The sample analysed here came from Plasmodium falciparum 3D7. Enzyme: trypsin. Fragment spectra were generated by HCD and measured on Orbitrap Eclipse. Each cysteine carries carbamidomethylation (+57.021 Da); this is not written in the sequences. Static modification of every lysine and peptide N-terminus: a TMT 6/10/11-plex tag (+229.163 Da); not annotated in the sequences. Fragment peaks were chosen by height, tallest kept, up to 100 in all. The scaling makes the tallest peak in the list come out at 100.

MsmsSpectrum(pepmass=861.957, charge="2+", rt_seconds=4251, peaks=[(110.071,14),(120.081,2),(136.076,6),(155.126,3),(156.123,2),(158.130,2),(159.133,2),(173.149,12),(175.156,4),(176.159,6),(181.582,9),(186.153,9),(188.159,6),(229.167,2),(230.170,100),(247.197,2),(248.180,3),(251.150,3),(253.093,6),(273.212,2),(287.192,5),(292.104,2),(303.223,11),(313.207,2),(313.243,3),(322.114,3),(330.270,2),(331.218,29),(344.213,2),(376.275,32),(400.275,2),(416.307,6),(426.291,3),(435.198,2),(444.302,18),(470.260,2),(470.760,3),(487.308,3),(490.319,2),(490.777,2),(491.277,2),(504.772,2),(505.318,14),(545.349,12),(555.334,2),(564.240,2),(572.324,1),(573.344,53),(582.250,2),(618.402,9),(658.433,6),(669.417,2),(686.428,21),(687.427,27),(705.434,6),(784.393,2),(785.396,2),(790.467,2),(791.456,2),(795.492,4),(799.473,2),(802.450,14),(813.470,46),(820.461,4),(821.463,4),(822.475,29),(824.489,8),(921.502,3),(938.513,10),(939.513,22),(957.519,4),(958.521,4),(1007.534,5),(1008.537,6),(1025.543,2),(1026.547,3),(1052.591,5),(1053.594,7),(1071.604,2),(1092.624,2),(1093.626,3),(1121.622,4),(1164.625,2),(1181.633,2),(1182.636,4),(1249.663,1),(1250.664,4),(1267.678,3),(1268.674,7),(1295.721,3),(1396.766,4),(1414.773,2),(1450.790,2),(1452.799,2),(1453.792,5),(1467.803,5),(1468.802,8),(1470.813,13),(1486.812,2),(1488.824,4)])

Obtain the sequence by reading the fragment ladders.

The precursor m/z of 861.957 at charge 2+ translates to a neutral mass of 1721.899 Da.

For the y series, read from the C-terminus and start from water plus a proton (19.018):
y1 376.275: +357.257 = K(+229.16)
y2 505.318: +129.043 = E
y3 618.402: +113.084 = L/I
y4 785.396: +166.994 = S(+79.97)
From the last y ion to the intact peptide (MH+): 937.51 = residues left unassigned

b series, N-terminal end first, starting from the mass of a proton (1.007):
b1 331.218: +330.211 = T with the terminal +229.16
b2 444.302: +113.084 = L/I
b3 573.344: +129.042 = E
b4 686.428: +113.084 = L/I
b6 938.513: +252.085 = tentatively D + H, order unknown

These singly charged ions give only part of the sequence: TLEL<gap 252.085>S(ph)LEK. L is written for L/I.

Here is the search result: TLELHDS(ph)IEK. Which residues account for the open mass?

- HD: calculated 252.086, observed 252.085
The whole peptide comes to 1721.901 Da, against 1721.899 measured.

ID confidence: confident, 99%
Ions assigned:
110.071 → imm(H)
230.170 → whole tag
251.150 → internal LH
253.093 → internal HD
303.223 → a_1
331.218 → b_1
376.275 → y_1
416.307 → a_2
426.291 → b_2-H2O
444.302 → b_2
470.260 → y_6-H3PO4 2+
470.760 → y_6-H3PO4 2+ iso1
487.308 → y_2-H2O
505.318 → y_2
545.349 → a_3
555.334 → b_3-H2O
573.344 → b_3
618.402 → y_3
658.433 → a_4
686.428 → b_4
687.427 → y_4-H3PO4
785.396 → y_4
802.450 → y_5-H3PO4
938.513 → b_6
939.513 → y_6-H3PO4
1007.534 → b_7-H3PO4
1052.591 → y_7-H3PO4
1181.633 → y_8-H3PO4
1249.663 → b_9-H3PO4